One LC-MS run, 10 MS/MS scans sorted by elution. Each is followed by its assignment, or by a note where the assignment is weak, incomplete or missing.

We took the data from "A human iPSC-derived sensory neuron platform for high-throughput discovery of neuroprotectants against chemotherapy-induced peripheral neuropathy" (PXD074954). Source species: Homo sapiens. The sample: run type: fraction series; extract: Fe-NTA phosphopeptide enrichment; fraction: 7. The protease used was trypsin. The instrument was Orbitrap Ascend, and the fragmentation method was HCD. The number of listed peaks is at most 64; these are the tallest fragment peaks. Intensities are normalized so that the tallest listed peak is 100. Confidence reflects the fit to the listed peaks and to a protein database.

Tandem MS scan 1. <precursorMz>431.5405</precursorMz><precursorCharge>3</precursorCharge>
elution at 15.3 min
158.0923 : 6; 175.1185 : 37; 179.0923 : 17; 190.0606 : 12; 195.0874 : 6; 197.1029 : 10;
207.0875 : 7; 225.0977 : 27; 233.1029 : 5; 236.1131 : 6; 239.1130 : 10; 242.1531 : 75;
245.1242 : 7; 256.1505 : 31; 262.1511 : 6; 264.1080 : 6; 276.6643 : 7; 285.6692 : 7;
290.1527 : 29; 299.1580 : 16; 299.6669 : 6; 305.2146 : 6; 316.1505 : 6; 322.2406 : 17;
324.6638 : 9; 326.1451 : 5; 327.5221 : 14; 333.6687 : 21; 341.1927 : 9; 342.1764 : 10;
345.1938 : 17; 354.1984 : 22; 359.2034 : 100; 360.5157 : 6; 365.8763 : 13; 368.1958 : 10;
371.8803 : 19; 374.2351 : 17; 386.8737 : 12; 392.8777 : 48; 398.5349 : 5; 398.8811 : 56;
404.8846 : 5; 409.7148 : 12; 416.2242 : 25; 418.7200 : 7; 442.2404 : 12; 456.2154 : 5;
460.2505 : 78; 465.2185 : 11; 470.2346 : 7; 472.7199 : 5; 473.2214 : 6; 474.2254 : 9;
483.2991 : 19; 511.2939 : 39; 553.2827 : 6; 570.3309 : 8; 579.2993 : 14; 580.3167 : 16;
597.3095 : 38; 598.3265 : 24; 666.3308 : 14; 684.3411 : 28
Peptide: (+304.21)-S(+79.97)HSHTPSR
Match confidence: almost certain
Peak labels: {"175.12": "y(1)", "262.15": "y(2)", "359.20": "y(3)", "460.25": "y(4)", "597.31": "y(5)", "299.16": "y(5)^2", "684.34": "y(6)", "158.09": "y(1)-NH3", "245.12": "y(2)-NH3", "341.19": "y(3)-H2O", "342.18": "y(3)-NH3", "442.24": "y(4)-H2O", "579.30": "y(5)-H2O", "290.15": "y(5)-H2O^2", "666.33": "y(6)-H2O", "333.67": "y(6)-H2O^2", "511.29": "b(2)-H3PO4", "256.15": "b(2)-H3PO4^2", "598.33": "b(3)-H3PO4", "299.67": "b(3)-H3PO4^2", "368.20": "b(4)-H3PO4^2", "418.72": "b(5)-H3PO4^2", "398.88": "parent-H3PO4^3", "197.10": "int(HS-CO)", "207.09": "int(HS-H2O)", "225.10": "int(HS)", "239.11": "int(HT)", "326.15": "int(SHT)", "305.21": "whole tag"}

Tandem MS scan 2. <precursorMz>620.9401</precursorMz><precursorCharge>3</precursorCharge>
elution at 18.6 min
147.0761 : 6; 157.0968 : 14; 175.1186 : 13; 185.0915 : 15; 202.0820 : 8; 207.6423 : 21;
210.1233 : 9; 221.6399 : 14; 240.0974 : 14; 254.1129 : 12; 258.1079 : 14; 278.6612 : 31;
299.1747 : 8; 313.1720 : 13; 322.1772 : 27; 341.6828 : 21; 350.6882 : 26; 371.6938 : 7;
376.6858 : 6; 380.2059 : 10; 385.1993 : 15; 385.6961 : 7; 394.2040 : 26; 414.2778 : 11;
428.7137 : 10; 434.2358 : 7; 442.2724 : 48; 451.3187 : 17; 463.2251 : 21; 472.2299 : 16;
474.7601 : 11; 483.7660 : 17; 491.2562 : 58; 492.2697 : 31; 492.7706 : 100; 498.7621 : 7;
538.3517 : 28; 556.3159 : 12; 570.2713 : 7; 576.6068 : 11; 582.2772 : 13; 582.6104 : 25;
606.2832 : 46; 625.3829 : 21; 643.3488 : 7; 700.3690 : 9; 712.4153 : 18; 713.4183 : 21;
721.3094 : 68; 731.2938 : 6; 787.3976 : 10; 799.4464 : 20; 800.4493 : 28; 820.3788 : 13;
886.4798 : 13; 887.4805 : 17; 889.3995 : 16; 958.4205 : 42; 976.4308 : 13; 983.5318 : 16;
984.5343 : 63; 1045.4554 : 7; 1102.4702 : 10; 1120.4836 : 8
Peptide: (+304.21)-HNSGSSS(+79.97)VDDGSATR
Match confidence: about even
Also possible: (+304.21)-HNSGSS(+79.97)SVDDGSATR (about even)
Peak labels for the leading candidate: {"175.12": "y(1)", "434.24": "y(4)", "491.26": "y(5)", "606.28": "y(6)", "721.31": "y(7)", "820.38": "y(8)", "442.27": "b(1)", "221.64": "b(1)^2", "556.32": "b(2)", "278.66": "b(2)^2", "643.35": "b(3)", "322.18": "b(3)^2", "700.37": "b(4)", "350.69": "b(4)^2", "787.40": "b(5)", "394.20": "b(5)^2", "889.40": "y(9)-H3PO4", "976.43": "y(10)-H3PO4", "1120.48": "y(12)-H3PO4", "313.17": "b(3)-H2O^2", "341.68": "b(4)-H2O^2", "385.20": "b(5)-H2O^2", "428.71": "b(6)-H2O^2", "472.23": "b(7)-H3PO4^2", "414.28": "a(1)", "202.08": "int(NS)"}

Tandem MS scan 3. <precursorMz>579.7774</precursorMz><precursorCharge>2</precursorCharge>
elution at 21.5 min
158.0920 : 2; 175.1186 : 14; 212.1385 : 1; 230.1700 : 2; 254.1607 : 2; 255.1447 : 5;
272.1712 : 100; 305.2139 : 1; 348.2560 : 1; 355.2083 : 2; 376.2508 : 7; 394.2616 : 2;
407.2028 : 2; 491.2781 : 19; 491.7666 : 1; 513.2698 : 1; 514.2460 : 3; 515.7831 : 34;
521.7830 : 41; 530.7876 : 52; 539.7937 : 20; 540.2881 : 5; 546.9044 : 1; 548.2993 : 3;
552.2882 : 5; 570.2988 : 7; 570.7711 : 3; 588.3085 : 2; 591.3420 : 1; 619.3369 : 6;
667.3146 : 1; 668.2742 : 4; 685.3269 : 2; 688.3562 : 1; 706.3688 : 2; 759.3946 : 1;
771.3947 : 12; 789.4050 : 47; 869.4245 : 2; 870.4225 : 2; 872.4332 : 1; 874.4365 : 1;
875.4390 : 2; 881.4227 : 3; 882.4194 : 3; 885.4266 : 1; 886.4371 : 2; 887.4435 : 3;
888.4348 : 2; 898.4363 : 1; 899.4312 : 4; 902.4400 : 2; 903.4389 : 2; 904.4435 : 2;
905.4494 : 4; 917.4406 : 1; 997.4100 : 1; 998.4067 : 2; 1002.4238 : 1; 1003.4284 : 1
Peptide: (+304.21)-ADGAST(+79.97)PR
Match confidence: almost certain
Peak labels: {"175.12": "y(1)", "272.17": "y(2)", "668.27": "y(6)", "376.25": "b(1)", "491.28": "b(2)", "548.30": "b(3)", "619.34": "b(4)", "706.37": "b(5)", "158.09": "y(1)-NH3", "254.16": "y(2)-H2O", "255.14": "y(2)-NH3", "355.21": "y(3)-H3PO4", "570.30": "y(6)-H3PO4", "685.33": "y(7)-H3PO4", "688.36": "b(5)-H2O", "789.41": "b(6)-H3PO4", "348.26": "a(1)", "591.34": "a(4)", "530.79": "parent-H3PO4^2", "570.77": "parent-H2O^2", "305.21": "whole tag"}

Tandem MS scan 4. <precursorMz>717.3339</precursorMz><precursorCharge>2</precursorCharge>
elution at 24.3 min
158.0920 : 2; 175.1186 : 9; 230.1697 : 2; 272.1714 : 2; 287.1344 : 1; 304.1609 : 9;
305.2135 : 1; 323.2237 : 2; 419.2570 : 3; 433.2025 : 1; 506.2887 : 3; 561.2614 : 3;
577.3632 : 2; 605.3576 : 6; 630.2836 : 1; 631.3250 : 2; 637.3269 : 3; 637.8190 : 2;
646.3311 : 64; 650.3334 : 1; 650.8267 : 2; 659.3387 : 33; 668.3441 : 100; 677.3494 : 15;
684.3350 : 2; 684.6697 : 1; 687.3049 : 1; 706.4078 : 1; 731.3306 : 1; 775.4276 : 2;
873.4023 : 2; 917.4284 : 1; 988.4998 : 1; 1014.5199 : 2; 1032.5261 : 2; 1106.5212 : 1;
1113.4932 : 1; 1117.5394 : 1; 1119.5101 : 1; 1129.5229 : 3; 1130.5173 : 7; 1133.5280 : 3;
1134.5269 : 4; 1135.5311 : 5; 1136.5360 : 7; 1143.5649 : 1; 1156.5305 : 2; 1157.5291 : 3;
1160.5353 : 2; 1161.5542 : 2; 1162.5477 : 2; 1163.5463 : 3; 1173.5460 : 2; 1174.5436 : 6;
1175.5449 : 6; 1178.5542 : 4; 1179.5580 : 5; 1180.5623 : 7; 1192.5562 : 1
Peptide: (+304.21)-NSVTS(+79.97)QEER
Match confidence: highly likely
Peak labels: {"175.12": "y(1)", "304.16": "y(2)", "433.20": "y(3)", "561.26": "y(4)", "419.26": "b(1)", "506.29": "b(2)", "605.36": "b(3)", "706.41": "b(4)", "873.40": "b(5)", "158.09": "y(1)-NH3", "287.13": "y(2)-NH3", "630.28": "y(5)-H3PO4", "731.33": "y(6)-H3PO4", "917.43": "y(8)-H3PO4", "775.43": "b(5)-H3PO4", "1032.53": "b(7)-H3PO4", "577.36": "a(3)", "668.34": "parent-H3PO4^2", "305.21": "whole tag"}

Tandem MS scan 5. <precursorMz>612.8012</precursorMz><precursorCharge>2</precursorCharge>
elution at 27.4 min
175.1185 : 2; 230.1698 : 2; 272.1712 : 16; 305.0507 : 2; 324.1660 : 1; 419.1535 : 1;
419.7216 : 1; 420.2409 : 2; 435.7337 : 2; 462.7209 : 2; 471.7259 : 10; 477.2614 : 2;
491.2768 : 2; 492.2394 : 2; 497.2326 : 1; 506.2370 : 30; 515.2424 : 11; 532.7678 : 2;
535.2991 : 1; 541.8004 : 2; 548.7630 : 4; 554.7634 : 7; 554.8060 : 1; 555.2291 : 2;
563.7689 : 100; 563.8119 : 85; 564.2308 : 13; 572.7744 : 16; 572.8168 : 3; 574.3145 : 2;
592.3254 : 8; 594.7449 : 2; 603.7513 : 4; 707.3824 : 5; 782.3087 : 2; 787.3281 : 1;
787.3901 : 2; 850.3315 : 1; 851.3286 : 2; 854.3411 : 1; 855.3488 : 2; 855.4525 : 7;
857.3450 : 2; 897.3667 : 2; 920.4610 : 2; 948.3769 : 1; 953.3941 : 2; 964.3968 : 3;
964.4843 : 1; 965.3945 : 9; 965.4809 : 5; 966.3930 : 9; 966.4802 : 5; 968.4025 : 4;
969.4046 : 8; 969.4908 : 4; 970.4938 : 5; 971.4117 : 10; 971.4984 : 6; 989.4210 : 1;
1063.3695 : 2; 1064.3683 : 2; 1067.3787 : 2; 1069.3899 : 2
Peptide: (+304.21)-AESPS(+79.97)PPR
Match confidence: highly likely
Peak labels: {"175.12": "y(1)", "272.17": "y(2)", "592.33": "b(3)", "535.30": "y(5)-H3PO4", "574.31": "b(3)-H2O", "855.45": "b(6)-H3PO4", "563.81": "parent-H3PO4^2"}

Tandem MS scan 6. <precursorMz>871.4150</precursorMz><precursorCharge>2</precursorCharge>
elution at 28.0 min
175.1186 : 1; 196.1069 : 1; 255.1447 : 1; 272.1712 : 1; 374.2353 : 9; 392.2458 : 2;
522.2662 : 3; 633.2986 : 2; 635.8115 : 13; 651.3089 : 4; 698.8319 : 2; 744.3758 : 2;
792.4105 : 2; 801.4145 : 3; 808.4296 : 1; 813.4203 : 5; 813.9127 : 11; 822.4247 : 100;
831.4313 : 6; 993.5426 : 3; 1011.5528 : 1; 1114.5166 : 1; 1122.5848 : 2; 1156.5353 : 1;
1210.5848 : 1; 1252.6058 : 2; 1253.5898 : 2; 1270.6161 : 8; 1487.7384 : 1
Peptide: (+304.21)-S(+79.97)PPPGRDESYPR
Match confidence: highly likely
Peak labels: {"175.12": "y(1)", "272.17": "y(2)", "522.27": "y(4)", "651.31": "y(5)", "1270.62": "y(11)", "635.81": "y(11)^2", "255.14": "y(2)-NH3", "633.30": "y(5)-H2O", "1156.54": "y(10)-NH3", "1252.61": "y(11)-H2O", "1253.59": "y(11)-NH3", "993.54": "b(7)-H3PO4", "1122.58": "b(8)-H3PO4", "822.42": "parent-H3PO4^2"}

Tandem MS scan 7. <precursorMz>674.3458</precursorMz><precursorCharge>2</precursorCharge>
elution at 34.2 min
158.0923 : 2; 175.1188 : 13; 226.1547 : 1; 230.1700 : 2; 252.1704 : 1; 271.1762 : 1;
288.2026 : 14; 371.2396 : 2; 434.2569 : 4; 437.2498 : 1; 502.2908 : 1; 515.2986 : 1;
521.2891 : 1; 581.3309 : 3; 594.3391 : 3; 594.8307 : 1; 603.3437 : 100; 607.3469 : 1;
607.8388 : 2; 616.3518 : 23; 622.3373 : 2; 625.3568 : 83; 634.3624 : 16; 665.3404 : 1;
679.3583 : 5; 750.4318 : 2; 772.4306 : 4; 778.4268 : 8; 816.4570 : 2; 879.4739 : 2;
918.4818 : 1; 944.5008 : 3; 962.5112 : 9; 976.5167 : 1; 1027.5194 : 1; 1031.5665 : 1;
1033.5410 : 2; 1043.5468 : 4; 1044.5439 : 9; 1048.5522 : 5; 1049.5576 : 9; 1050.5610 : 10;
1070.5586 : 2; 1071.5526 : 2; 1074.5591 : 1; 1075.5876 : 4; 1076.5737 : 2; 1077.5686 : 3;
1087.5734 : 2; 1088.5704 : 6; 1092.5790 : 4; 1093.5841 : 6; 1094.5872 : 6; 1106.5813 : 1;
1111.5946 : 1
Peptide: (+304.21)-ESTGVTT(+79.97)LR
Match confidence: almost certain
Peak labels: {"175.12": "y(1)", "288.20": "y(2)", "434.26": "b(1)", "521.29": "b(2)", "622.34": "b(3)", "679.36": "b(4)", "778.43": "b(5)", "879.47": "b(6)", "158.09": "y(1)-NH3", "271.18": "y(2)-NH3", "371.24": "y(3)-H3PO4", "816.46": "y(8)-H3PO4", "962.51": "b(7)-H3PO4", "1075.59": "b(8)-H3PO4", "594.34": "a(3)", "750.43": "a(5)", "625.36": "parent-H3PO4^2", "665.34": "parent-H2O^2"}

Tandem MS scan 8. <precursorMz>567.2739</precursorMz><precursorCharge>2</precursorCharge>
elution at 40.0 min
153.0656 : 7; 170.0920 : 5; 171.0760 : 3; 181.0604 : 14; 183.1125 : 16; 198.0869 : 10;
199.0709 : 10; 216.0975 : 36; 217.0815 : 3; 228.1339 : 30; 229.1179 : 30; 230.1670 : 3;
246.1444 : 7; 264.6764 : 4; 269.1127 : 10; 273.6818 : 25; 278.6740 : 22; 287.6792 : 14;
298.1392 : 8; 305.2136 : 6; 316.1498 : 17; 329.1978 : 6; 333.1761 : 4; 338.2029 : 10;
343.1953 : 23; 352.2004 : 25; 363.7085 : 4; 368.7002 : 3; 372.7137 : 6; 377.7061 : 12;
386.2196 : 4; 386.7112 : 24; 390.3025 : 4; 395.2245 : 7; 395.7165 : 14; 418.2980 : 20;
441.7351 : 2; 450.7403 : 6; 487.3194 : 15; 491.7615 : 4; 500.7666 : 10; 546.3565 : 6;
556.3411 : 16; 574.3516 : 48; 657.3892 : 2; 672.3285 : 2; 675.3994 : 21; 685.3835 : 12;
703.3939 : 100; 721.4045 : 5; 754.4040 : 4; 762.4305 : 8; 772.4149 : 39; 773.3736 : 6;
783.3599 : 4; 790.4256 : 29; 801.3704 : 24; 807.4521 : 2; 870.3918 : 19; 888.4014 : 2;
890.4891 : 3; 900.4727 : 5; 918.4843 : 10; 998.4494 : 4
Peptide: (+304.21)-LS(+79.97)SESQV
Match confidence: almost certain
Peak labels: {"246.14": "y(2)", "333.18": "y(3)", "418.30": "b(1)", "672.33": "b(3)", "801.37": "b(4)", "888.40": "b(5)", "228.13": "y(2)-H2O", "229.12": "y(2)-NH3", "316.15": "y(3)-NH3", "487.32": "b(2)-H3PO4", "574.35": "b(3)-H3PO4", "703.39": "b(4)-H3PO4", "783.36": "b(4)-H2O", "790.43": "b(5)-H3PO4", "870.39": "b(5)-H2O", "918.48": "b(6)-H3PO4", "998.45": "b(6)-H2O", "390.30": "a(1)", "773.37": "a(4)", "305.21": "whole tag"}

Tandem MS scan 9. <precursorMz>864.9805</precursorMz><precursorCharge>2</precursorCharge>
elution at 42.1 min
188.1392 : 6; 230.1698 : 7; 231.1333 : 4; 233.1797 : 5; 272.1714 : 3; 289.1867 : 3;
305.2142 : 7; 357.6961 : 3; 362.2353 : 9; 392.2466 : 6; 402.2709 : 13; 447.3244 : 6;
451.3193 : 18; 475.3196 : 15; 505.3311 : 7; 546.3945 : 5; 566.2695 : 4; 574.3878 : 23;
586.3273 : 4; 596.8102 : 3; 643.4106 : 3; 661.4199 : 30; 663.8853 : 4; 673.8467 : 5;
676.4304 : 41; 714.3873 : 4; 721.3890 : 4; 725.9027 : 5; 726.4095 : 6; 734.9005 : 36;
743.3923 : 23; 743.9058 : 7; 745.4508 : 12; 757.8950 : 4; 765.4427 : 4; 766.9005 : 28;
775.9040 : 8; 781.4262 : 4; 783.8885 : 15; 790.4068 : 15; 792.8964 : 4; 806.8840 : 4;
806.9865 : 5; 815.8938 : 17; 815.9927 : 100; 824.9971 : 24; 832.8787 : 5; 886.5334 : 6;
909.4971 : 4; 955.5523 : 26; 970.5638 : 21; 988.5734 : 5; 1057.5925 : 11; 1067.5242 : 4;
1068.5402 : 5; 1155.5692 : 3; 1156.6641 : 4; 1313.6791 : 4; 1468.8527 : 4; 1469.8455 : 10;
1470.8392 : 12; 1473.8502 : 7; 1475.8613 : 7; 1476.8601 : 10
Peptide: (+304.21)-GLVSPQS(+79.97)PQK(+304.21)
Match confidence: almost certain
Peak labels: {"451.32": "y(1)", "676.43": "y(3)", "1068.54": "y(6)", "1155.57": "y(7)", "362.24": "b(1)", "475.32": "b(2)", "574.39": "b(3)", "661.42": "b(4)", "886.53": "b(6)", "745.45": "y(4)-H3PO4", "970.56": "y(6)-H3PO4", "1057.59": "y(7)-H3PO4", "1156.66": "y(8)-H3PO4", "643.41": "b(4)-H2O", "955.55": "b(7)-H3PO4", "447.32": "a(2)", "546.39": "a(3)", "815.99": "parent-H3PO4^2", "305.21": "whole tag"}

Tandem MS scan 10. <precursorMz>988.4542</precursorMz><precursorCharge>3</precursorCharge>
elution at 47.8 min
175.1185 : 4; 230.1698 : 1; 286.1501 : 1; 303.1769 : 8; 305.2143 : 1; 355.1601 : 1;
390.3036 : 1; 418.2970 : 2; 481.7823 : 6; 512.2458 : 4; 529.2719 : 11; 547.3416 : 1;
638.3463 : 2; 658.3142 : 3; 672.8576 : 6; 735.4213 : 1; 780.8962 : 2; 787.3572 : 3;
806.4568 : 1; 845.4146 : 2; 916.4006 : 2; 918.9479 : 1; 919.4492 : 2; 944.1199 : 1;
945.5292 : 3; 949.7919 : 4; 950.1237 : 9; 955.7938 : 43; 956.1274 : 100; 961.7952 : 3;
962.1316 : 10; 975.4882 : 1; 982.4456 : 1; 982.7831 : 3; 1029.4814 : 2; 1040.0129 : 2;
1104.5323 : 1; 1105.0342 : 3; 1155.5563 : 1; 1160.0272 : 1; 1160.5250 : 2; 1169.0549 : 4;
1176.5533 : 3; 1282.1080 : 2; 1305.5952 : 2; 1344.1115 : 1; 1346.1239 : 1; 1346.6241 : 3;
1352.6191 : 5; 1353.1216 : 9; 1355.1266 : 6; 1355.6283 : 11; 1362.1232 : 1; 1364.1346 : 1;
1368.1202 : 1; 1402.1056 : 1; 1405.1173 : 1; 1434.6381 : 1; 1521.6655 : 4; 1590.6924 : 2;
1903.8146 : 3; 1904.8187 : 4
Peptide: (+304.21)-LESTARPSES(+79.97)SEEFLEEEPEQR
Match confidence: highly likely
Peak labels: {"175.12": "y(1)", "303.18": "y(2)", "529.27": "y(4)", "658.31": "y(5)", "787.36": "y(6)", "916.40": "y(7)", "1029.48": "y(8)", "1176.55": "y(9)", "1305.60": "y(10)", "1434.64": "y(11)", "1521.67": "y(12)", "418.30": "b(1)", "547.34": "b(2)", "735.42": "b(4)", "806.46": "b(5)", "481.78": "b(6)^2", "638.35": "b(9)^2", "286.15": "y(2)-NH3", "512.25": "y(4)-NH3", "1590.69": "y(13)-H3PO4", "1903.81": "y(16)-H3PO4", "1160.03": "y(20)-H3PO4^2", "945.53": "b(6)-NH3", "672.86": "b(10)-H3PO4^2", "780.90": "b(12)-H3PO4^2", "845.41": "b(13)-H3PO4^2", "918.95": "b(14)-H3PO4^2", "975.49": "b(15)-H3PO4^2", "1040.01": "b(16)-H3PO4^2", "1104.53": "b(17)-H3PO4^2", "1169.05": "b(18)-H3PO4^2", "1282.11": "b(20)-H3PO4^2", "1346.12": "b(21)-H3PO4^2", "390.30": "a(1)", "955.79": "parent-H3PO4^3", "982.45": "parent-H2O^3", "982.78": "parent-NH3^3", "355.16": "int(PEQ)", "305.21": "whole tag", "919.45": "b(14)-H3PO4^2 13C", "956.13": "parent-H3PO4^3 13C", "1105.03": "b(17)-H3PO4^2 13C", "1160.53": "y(20)-H3PO4^2 13C", "1346.62": "b(21)-H3PO4^2 13C", "1904.82": "y(16)-H3PO4 13C"}